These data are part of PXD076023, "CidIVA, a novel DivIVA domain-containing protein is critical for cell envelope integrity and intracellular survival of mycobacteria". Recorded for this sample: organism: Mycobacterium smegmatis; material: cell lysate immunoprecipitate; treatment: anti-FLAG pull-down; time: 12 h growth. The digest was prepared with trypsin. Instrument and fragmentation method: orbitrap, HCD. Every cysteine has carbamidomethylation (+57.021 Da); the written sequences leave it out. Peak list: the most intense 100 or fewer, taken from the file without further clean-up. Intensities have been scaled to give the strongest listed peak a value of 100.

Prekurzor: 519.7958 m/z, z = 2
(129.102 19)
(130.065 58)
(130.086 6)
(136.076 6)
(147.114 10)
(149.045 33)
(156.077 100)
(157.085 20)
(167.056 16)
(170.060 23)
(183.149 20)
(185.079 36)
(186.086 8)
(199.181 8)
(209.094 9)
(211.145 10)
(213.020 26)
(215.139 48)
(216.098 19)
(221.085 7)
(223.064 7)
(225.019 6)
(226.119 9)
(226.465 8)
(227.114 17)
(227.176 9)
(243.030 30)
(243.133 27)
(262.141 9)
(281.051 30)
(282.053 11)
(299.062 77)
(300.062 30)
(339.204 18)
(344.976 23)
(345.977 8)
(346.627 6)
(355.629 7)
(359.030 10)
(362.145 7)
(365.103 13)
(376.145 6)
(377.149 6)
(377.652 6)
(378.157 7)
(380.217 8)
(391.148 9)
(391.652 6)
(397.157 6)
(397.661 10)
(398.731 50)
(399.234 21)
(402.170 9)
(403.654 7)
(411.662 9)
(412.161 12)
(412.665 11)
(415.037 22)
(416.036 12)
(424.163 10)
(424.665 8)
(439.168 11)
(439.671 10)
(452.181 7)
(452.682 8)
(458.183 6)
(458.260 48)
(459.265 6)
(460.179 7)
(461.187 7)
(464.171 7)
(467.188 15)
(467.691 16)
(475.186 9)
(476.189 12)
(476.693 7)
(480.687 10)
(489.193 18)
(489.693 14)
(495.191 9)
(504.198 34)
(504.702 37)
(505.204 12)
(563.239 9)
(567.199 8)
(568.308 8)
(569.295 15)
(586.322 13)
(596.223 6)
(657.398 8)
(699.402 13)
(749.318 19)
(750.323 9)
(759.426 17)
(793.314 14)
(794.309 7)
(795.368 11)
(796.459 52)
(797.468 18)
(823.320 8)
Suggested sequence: IEPLQPVDK
Confidence: very high, 99%
Chemical formula: C47H79N11O15; Precursor error: +1.3 ppm; Cleavages seen: 6 of 8; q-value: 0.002
Peak assignments: y1-H2O (129.10), y1-NH3 (130.09), y1 (147.11), a2 (215.14), b2 (243.13), y2 (262.14), int PLQ (339.20), y7 2+ (398.73), y7 2+ M+1 (399.23), y4 (458.26), y4 M+1 (459.27), y5-H2O (568.31), y5-NH3 (569.30), y5 (586.32), y6 (699.40), b7-H2O (759.43), y7 (796.46), y7 M+1 (797.47)